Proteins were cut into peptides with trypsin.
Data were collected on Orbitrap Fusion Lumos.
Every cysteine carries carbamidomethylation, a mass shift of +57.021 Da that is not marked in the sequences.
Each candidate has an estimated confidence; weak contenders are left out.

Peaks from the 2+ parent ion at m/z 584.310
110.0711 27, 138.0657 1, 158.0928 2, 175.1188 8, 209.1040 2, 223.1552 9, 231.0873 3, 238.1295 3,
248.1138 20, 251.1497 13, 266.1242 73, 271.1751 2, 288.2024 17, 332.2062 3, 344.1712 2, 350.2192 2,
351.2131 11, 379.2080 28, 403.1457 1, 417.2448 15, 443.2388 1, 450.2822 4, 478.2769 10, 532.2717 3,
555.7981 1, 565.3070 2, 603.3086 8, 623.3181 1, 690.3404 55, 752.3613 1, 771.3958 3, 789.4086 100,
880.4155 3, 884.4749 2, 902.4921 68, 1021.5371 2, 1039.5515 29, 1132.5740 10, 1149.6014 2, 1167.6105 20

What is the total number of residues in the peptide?
The peptide has 11 residues.

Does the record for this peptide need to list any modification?
No modifications to list.

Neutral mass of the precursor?
Applying (m/z − 1.00728) × 2 yields 1166.605 Da.

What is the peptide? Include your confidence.
  GAHLVSADELR - 0.99

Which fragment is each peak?
m/z 175.1188: y1
m/z 288.2024: y2
m/z 417.2448: y3
m/z 532.2717: y4
m/z 603.3086: y5
m/z 690.3404: y6
m/z 789.4086: y7
m/z 902.4921: y8
m/z 1039.5515: y9
m/z 555.7981: y10++
m/z 266.1242: b3
m/z 379.2080: b4
m/z 478.2769: b5
m/z 565.3070: b6
m/z 880.4155: b9
m/z 158.0928: y1-NH3
m/z 271.1751: y2-NH3
m/z 771.3958: y7-H2O
m/z 884.4749: y8-H2O
m/z 443.2388: y8-NH3++
m/z 1021.5371: y9-H2O
m/z 248.1138: b3-H2O
m/z 238.1295: a3
m/z 351.2131: a4
m/z 450.2822: a5
m/z 1167.6105: p
m/z 209.1040: AH internal
m/z 223.1552: HL-CO internal
m/z 251.1497: HL internal
m/z 350.2192: HLV internal
m/z 403.1457: SADE internal
m/z 110.0711: immonium H

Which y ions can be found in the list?
y1, y2, y3, y4, y5, y6, y7, y8, y9 and y10.